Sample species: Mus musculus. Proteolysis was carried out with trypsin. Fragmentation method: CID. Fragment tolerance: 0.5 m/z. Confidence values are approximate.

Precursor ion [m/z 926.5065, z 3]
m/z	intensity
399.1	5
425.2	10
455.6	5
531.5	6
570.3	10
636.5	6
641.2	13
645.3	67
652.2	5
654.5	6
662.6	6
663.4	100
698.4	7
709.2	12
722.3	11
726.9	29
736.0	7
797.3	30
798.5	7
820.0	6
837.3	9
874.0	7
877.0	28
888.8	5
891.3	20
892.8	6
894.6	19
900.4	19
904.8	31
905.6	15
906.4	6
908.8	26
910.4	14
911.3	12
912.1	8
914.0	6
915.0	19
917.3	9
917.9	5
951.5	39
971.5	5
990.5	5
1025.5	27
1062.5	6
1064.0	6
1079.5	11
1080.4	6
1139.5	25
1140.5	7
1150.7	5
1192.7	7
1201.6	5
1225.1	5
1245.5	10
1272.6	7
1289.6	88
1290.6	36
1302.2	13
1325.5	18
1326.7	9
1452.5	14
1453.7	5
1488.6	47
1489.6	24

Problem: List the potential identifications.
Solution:
1) [TMT6plex]-VLQAGVLDNWYPLQGGQGQVHLR (99%)

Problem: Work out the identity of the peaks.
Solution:
| m/z | ion |
|---|---|
| 425.2 | y3 |
| 570.3 | b3 |
| 641.2 | b4 |
| 645.3 | y12++ |
| 652.2 | y5 |
| 663.4 | b10++ |
| 698.4 | b5 |
| 709.2 | y6 |
| 726.9 | y13++ |
| 797.3 | b6 |
| 798.5 | b6 isotope |
| 820.0 | y14++ |
| 837.3 | y7 |
| 877.0 | y15++ |
| 904.8 | b14-H2O++ |
| 910.4 | b7 |
| 914.0 | b14++ |
| 951.5 | y9 |
| 1025.5 | b8 |
| 1079.5 | y10 |
| 1080.4 | y10 isotope |
| 1139.5 | b9 |
| 1140.5 | b9 isotope |
| 1225.1 | y22++ |
| 1245.5 | b21++ |
| 1272.6 | y12-NH3 |
| 1289.6 | y12 |
| 1290.6 | y12 isotope |
| 1302.2 | b22++ |
| 1325.5 | b10 |
| 1326.7 | b10 isotope |
| 1452.5 | y13 |
| 1453.7 | y13 isotope |
| 1488.6 | b11 |
| 1489.6 | b11 isotope |

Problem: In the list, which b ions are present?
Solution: b3, b4, b5, b6, b7, b8, b9, b10, b11, b14, b21 and b22.

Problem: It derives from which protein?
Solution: Extended synaptotagmin-1 (Esyt1, Q3U7R1), residues 413 to 435.

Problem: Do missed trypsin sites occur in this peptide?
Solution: No missed sites.

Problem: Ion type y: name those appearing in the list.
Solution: y3, y5, y6, y7, y9, y10, y12, y13, y14, y15 and y22.